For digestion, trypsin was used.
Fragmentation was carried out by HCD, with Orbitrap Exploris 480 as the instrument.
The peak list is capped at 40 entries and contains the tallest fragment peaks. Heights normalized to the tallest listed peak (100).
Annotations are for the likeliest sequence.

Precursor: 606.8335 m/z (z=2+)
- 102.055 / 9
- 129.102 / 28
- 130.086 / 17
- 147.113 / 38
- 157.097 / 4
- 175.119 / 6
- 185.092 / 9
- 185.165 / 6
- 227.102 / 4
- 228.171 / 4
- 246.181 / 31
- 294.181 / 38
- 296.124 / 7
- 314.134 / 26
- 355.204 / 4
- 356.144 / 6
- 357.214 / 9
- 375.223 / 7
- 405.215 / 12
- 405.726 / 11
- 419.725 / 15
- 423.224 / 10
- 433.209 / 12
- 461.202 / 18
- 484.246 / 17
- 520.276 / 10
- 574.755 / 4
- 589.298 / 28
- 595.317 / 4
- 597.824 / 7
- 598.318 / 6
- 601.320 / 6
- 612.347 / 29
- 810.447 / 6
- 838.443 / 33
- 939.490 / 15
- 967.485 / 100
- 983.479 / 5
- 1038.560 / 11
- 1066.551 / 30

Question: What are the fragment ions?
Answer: 102.055 -> immonium E, 129.102 -> y1-H2O, 130.086 -> y1-NH3, 147.113 -> y1, 185.165 -> a2, 227.102 -> int PE, 228.171 -> y2-H2O, 246.181 -> y2, 355.204 -> b6 2+, 356.144 -> int PEE, 357.214 -> y3-H2O, 375.223 -> y3, 419.725 -> b7 2+, 484.246 -> b8 2+, 595.317 -> b5-NH3, 597.824 -> p-H2O 2+, 598.318 -> p-NH3 2+, 601.320 -> y5, 612.347 -> b5, 810.447 -> a7, 838.443 -> b7, 939.490 -> a8, 967.485 -> b8, 983.479 -> y8-NH3, 1038.560 -> a9, 1066.551 -> b9

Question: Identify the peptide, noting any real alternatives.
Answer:
- VIRENPEEVK: 99%

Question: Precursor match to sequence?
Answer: The calculated m/z is 606.8328, so the error is +1.2 ppm.

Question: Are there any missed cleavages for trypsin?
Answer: Yes: after R3 (1 in all).

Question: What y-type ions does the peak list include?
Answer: y1, y2, y3 and y5.

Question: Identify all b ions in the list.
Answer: b5, b6, b7, b8 and b9.